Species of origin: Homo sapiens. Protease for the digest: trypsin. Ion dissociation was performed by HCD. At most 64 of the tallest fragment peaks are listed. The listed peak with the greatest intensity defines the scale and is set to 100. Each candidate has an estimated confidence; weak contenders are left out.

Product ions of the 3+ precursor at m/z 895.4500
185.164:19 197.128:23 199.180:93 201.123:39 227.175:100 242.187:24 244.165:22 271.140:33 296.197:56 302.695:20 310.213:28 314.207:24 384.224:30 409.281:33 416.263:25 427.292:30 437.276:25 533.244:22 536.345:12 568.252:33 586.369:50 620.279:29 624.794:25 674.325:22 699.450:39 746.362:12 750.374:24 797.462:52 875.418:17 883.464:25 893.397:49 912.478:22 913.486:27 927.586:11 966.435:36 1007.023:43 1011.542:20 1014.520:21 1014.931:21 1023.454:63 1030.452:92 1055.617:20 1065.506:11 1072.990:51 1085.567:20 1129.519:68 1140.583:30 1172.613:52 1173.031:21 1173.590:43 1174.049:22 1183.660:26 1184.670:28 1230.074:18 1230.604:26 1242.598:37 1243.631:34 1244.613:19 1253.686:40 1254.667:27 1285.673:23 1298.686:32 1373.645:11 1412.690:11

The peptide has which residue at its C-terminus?
Arginine, i.e. R.

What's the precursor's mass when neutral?
Mass (neutral) 2683.328 Da, computed as (m/z − 1.00728) × 3.

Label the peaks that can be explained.
a2 (199.180), b2 (227.175), int(LLS-H2O) (296.197), int(LLS) (314.207), b4-H2O (409.281), b4 (427.292), y4 (533.244), y5 (620.279), y13^2 (750.374), y7 (893.397), y17^2 (966.435), y18-NH3^2 (1014.931), y18^2 (1023.454), y8 (1030.452), y19^2 (1072.990), y9 (1129.519), y21^2 (1173.031), y10 (1242.598), y12 (1412.690)

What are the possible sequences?
- LLLSLVNSDDDSGLLVHC[Carbamidomethyl]ISGWDR | 99%

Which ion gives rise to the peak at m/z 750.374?
That peak, m/z 750.374, is y13^2: the last 13 residues (SGLLVHCISGWDR), charge 2+.